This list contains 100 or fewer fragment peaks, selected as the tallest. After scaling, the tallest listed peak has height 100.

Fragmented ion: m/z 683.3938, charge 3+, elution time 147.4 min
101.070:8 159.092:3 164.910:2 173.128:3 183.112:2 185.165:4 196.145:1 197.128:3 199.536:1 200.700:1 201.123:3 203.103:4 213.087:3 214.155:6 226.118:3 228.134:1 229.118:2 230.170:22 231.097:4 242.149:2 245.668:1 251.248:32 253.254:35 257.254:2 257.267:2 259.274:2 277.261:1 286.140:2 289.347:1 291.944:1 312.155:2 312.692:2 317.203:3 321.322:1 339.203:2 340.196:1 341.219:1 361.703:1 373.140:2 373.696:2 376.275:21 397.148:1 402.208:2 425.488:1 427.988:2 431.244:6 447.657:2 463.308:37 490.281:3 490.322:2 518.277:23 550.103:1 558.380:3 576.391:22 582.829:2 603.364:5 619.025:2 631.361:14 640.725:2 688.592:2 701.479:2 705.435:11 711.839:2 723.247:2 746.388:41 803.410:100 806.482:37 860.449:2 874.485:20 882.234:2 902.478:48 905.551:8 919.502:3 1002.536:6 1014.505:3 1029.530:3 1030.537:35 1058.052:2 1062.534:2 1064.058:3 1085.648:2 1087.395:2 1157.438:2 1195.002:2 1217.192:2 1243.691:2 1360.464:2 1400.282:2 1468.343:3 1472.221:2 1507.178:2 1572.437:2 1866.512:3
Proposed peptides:
1. (+229.16)-SNSLDGVQIVTELSK(+229.16), probability 99%
Molecular formula: C83[13C]8H156N20[15N]2O30
Calculated mass: 2047.1567 Da
Precursor error: +1.4 ppm
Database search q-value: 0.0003
From protein: Vitellogenin (MGAL_10B083961, A0A8B6F3S5)
Taxon: Mytilus galloprovincialis
Precursor neutral mass: 2047.160 Da
Order not shown by the fragments: none
Peak labels:
ion	m/z
b6	803.41
b7	902.48
b5	746.39
y5	806.48
y2	463.31
b8	1030.54
b3	518.28
whole tag	230.17
y3	576.39
y1	376.28
a7	874.49
b4	631.36
y4	705.44
Q immonium	101.07
y6	905.55
int QI-CO	214.16
a8	1002.54
b2	431.24
a4	603.36
int TE	231.10
int TE-CO	203.10
int SL	201.12
a3	490.28
int TE-H2O	213.09
int SL-CO	173.13
b1	317.20
y3-H2O	558.38
int QI	242.15
int SL-H2O	183.11
int LD	229.12
int LDG	286.14
int VQ	228.13
int VQI	341.22

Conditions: The sample was sourced from Mytilus galloprovincialis. Sample details: material: oocytes; multiplexed conditions: seawater control, DMSO 1.5 M, ethylene glycol 1.5 M, each cryoprotectant with flash freezing or monitored slow freezing; fraction: 4. The peptides come from proteins digested with trypsin. The instrument was LTQ Orbitrap Elite.